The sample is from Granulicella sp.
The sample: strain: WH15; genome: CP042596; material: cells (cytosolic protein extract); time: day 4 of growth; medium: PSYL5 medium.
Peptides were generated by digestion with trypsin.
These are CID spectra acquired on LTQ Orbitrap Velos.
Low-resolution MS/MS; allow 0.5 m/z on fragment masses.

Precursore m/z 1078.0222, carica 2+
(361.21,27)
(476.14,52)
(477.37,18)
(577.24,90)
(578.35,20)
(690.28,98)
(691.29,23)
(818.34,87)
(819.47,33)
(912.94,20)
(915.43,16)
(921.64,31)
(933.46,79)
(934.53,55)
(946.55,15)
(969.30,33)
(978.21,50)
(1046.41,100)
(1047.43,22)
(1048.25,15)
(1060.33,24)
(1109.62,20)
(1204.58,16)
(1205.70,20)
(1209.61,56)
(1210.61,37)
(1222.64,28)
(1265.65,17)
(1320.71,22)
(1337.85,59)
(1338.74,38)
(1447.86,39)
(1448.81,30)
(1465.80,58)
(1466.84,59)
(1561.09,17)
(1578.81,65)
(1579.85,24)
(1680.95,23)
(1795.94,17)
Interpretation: TVLTM[+15.9949]QQQYLDGAITN[+0.9840]GER (95%)
Elemental formula: C90H147N25O34S
Calculated monoisotopic mass: 2154.0263 Da
Backbone bonds with an ion: 10 of 18
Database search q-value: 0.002
Source protein: DNA-directed RNA polymerase subunit beta' (rpoC, A0A7W8E2M8)
Stretches of unproven order: T1-V2, T4-Q6, D11-I14, G17-R19
Labelled peaks:
- y3, 361.21
- y4, 476.14
- y5, 577.24
- y5 13C, 578.35
- y6 or b6, 690.28
- y8 or b7, 818.34
- y9-H2O, 915.43
- y16++, 921.64
- y9, 933.46
- y9 13C, 934.53
- b8, 946.55
- y17++, 978.21
- y10, 1046.41
- y10 13C, 1047.43
- b9, 1109.62
- b10-H2O, 1204.58
- b10-NH3, 1205.70
- y11, 1209.61
- y11 13C, 1210.61
- b10, 1222.64
- b11-NH3 or y12-NH3, 1320.71
- y12, 1337.85
- y12 13C, 1338.74
- y13, 1465.80
- y13 13C, 1466.84
- b14, 1578.81
- b14 13C, 1579.85